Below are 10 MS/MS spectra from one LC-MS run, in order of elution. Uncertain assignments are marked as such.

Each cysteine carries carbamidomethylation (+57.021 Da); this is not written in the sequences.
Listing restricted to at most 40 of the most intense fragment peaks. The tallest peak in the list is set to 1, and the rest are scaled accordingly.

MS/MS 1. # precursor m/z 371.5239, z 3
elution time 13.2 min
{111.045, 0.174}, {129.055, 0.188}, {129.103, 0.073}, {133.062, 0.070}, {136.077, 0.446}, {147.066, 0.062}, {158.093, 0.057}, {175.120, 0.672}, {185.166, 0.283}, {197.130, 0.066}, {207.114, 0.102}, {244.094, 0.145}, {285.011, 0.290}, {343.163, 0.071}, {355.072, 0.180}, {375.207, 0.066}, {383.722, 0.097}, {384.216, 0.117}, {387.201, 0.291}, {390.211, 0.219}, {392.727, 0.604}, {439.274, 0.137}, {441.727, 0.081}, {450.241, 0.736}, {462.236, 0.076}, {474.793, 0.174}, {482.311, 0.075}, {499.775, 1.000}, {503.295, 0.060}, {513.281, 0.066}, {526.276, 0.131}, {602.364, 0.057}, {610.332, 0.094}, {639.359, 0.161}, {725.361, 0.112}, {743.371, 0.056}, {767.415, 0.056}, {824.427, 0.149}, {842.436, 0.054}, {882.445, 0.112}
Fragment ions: 175.12: y1; 390.21: y3; 503.30: y4; 462.24: b4; 158.09: y1-NH3
Best hit: KAFDM[+15.9949]ISQR isolated at M+1
Est. probability: 0.75

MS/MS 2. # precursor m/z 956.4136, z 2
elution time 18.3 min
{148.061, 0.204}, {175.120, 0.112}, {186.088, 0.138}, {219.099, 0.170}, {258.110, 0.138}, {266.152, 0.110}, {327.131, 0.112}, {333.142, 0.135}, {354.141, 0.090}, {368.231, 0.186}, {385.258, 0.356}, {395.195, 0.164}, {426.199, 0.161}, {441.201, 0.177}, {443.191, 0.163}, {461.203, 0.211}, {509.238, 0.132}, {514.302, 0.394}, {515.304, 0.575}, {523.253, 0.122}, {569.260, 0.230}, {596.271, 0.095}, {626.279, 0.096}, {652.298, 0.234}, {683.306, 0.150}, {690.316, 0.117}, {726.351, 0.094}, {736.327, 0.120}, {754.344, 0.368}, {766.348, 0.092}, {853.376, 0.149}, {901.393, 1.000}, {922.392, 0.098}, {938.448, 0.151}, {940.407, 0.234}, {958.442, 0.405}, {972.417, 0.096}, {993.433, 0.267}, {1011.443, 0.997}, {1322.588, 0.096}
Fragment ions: 148.06: y1; 219.10: y2; 333.14: y4; 461.20: y5; 901.39: y9; 258.11: b3; 523.25: b6; 652.30: b7; 766.35: b8; 853.38: b9; 940.41: b10; 1011.44: b11; 1322.59: b14; 443.19: y5-H2O; 922.39: b10-H2O; 993.43: b11-H2O; 186.09: internal QG; 266.15: internal PPA; 395.20: internal PPAE; 441.20: internal PE[+14.0157]AE; 509.24: internal PPAEN; 569.26: internal PE[+14.0157]AEQ; 596.27: internal PPAENS; 626.28: internal PE[+14.0157]AEQG
Best hit: AADPPAENSSAPE[+14.0157]AEQGGAE
Est. probability: 0.85
PTMs: methylation on E13; Formula: C77H118N22O35

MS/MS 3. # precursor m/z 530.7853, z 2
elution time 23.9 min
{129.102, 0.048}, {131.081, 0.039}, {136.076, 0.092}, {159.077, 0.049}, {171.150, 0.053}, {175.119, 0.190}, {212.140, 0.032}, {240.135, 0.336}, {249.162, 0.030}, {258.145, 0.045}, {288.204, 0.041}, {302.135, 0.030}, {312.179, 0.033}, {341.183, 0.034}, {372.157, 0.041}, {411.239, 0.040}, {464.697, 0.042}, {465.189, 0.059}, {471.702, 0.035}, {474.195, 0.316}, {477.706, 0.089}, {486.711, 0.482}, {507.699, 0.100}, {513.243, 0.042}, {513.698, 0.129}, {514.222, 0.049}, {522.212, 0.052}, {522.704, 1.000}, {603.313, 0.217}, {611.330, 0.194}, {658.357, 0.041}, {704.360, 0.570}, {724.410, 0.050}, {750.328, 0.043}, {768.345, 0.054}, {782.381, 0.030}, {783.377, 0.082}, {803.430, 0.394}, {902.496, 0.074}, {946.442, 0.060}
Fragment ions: 175.12: y1; 603.31: y5; 704.36: y6; 803.43: y7; 902.50: y8; 159.08: b2; 258.15: b3; 240.14: b3-H2O; 131.08: a2
Best hit: GTVVTGT[+27.9949]LER
Est. probability: 0.85
PTMs: formylation on T7; Formula: C44H77N13O17

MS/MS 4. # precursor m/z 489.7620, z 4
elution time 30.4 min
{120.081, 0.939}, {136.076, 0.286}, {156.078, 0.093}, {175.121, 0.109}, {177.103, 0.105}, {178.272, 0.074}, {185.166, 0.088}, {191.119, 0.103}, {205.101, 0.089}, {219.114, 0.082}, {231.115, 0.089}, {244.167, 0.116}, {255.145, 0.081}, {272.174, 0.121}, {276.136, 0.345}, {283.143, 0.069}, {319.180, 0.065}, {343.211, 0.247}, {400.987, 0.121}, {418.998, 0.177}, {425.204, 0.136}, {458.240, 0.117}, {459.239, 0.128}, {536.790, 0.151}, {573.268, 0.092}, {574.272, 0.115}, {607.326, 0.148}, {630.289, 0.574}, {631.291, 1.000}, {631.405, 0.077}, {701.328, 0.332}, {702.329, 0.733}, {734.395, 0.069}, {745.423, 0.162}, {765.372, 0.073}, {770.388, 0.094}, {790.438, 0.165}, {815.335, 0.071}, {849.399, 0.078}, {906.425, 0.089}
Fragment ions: 175.12: y1; 343.21: y3; 607.33: y5; 770.39: y6; 790.44: b8; 536.79: b11²⁺; 136.08: immonium Y
Best hit: THRGPGLAPGQIYTYPAR isolated at M+1
Est. probability: 0.90
PTMs: none; Formula: C88H135N27O24

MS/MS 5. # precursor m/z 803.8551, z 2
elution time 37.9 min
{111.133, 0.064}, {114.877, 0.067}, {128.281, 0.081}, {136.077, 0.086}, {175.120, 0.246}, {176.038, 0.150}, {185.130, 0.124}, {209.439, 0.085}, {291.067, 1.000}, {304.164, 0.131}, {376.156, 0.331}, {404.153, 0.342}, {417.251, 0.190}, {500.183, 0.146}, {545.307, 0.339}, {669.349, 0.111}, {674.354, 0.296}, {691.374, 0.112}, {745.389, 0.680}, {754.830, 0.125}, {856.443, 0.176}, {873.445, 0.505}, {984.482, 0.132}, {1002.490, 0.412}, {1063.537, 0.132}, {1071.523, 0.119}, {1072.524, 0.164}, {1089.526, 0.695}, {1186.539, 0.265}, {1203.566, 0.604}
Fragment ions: 175.12: y1; 304.16: y2; 417.25: y3; 545.31: y4; 674.35: y5; 745.39: y6; 873.45: y7; 1002.49: y8; 1089.53: y9; 1203.57: y10; 176.04: b1; 291.07: b2; 404.15: b3; 984.48: y8-H2O; 1071.52: y9-H2O; 1186.54: y10-NH3; 500.18: b4-H2O; 376.16: a3
Best hit: [+27.9949]-M[+15.9949]DLNSEQAEQLER
Est. probability: 0.90
PTMs: formylation on the N-terminus and oxidation on M1; Formula: C63H103N19O28S

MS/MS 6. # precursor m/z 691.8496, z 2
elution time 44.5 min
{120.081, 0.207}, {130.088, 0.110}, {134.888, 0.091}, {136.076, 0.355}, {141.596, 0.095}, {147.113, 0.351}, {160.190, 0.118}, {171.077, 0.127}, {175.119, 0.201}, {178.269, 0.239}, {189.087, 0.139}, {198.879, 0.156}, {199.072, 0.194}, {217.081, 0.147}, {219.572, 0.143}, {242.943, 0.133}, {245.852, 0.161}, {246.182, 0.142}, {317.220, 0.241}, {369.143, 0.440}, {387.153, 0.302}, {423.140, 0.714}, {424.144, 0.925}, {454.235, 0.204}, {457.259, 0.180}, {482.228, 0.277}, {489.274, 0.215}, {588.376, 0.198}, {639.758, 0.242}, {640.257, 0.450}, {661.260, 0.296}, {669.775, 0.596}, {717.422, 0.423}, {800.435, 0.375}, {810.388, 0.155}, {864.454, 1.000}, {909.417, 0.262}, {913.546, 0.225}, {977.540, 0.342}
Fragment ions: 147.11: y1; 246.18: y2; 317.22: y3; 588.38: y6; 717.42: y7; 864.45: y8; 977.54: y9; 489.27: y9²⁺; 217.08: b2; 130.09: y1-NH3; 913.55: y9-CH4SO; 199.07: b2-H2O; 387.15: b4-H2O; 189.09: a2
Best hit: ESSTLM[+15.9949]ESLAAVK isolated at M+1
Est. probability: 0.99
PTMs: oxidation on M6; Formula: C57H100N14O23S

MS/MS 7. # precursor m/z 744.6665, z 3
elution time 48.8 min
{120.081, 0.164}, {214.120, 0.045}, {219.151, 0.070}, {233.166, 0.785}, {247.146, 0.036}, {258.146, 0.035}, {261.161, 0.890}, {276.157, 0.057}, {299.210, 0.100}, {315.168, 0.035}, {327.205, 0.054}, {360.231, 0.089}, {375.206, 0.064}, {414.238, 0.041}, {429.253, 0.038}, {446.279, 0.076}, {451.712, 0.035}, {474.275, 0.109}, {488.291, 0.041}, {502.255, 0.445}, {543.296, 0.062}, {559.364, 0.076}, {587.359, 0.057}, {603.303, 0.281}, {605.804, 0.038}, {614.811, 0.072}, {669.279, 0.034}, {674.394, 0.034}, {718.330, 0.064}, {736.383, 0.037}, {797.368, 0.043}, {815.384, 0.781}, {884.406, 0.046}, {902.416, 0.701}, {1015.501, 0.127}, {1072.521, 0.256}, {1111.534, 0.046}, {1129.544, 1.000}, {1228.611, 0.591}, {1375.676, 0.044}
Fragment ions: 488.29: y4; 718.33: y6-NH3
Best hit: EVHQARLECDEECSALER isolated at M+1
Est. probability: 0.50

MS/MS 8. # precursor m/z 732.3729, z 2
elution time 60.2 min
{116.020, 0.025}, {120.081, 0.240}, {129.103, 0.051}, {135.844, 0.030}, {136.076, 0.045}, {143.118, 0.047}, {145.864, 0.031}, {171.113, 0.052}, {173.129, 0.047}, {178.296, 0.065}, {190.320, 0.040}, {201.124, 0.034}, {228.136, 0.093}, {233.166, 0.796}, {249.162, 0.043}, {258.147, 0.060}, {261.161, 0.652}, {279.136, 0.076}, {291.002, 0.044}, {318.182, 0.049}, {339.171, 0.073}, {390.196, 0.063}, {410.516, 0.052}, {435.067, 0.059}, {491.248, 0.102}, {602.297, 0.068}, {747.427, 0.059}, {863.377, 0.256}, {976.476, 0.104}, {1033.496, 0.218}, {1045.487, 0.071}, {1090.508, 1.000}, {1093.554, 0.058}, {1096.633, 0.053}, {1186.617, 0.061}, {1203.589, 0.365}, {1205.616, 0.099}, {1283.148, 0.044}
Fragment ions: 390.20: y3; 491.25: y4; 863.38: y7; 976.48: y8; 1033.50: y9; 1090.51: y10; 1203.59: y11; 602.30: y11²⁺; 261.16: b2; 129.10: y1-H2O; 258.15: y2-H2O; 233.17: a2; 143.12: internal IG-CO; 171.11: internal IG; 228.14: internal LN; 318.18: internal FIG; 120.08: immonium F
Best hit: LFIGGLNT[+27.9949]ETNEK
Est. probability: 0.80

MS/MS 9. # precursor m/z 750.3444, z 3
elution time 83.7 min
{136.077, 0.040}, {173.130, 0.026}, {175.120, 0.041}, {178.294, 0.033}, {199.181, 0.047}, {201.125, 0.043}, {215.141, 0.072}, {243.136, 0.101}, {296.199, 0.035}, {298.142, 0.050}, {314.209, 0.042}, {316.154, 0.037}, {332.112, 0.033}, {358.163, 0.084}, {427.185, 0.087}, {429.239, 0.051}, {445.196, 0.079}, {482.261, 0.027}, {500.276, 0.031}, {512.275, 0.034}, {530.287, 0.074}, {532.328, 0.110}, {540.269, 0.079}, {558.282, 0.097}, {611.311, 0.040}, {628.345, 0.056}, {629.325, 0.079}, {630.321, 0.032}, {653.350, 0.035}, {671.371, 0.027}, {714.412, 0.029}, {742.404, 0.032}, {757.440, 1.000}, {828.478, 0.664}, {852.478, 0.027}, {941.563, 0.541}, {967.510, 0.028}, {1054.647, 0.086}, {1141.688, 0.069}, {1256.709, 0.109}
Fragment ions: 175.12: y1; 429.24: b4; 500.28: b5; 653.35: b13²⁺; 482.26: b5-H2O; 199.18: a2; 314.21: a3
Best hit: ILDSAPTGIKHDGTMCDTCR isolated at M+1
Est. probability: 0.50
Also possible: ELESVLGCWTVDDDPLMNR - 0.05
Different peptides fit this precursor.

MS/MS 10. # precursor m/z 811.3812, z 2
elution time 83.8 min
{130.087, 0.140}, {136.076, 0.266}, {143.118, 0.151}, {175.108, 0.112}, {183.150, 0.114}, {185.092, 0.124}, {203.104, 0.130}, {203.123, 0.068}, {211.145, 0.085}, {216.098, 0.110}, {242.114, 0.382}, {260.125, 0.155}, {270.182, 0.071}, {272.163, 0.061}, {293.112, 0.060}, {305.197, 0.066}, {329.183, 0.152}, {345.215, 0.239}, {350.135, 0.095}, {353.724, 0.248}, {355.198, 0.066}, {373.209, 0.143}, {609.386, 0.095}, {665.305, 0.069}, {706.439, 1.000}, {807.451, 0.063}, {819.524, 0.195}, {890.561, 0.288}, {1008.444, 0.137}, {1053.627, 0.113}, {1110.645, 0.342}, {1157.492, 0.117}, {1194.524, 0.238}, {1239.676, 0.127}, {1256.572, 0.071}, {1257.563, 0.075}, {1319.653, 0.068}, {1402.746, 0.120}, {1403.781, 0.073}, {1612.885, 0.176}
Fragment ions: 665.31: y5; 1008.44: y8; 1194.52: y9; 216.10: b2; 329.18: b3
Best hit: TNLVWDEVSGQW[+31.9898]R
Est. probability: 0.35

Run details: Organism: Homo sapiens. The sample: strain: RPMI8226; material: myeloma cell line immunoprecipitate; genotype: transfected with HA-EZH2 plasmid; treatment: anti-HA immunoprecipitation (bait HA-EZH2); extract: anti-HA immunoprecipitate, SDS-PAGE gel band, trypsin digest. Protein cleavage by trypsin. The instrument was LTQ Orbitrap, and the fragmentation method was HCD.